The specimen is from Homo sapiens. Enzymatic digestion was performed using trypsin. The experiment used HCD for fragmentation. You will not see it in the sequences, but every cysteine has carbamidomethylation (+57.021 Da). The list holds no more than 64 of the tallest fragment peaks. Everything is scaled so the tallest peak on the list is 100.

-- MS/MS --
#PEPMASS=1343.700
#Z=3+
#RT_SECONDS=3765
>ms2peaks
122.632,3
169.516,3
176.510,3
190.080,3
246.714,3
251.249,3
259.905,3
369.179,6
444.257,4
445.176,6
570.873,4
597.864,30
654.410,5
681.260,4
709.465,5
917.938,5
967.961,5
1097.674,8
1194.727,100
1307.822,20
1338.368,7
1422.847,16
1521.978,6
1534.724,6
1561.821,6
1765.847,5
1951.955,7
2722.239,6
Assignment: DALSISNAHTVDFYTESVWEELVDLPPETVLAALRK - 60%; else other - 40%
Fragment assignments:
ion	m/z
y10	1097.674
y11 +P	1194.727
y11++	597.864
y12 +L	1307.822
y12++	654.410
y13 +D	1422.847
b14	1534.724
b24	2722.239
b4-H2O	369.179
internal WEE	445.176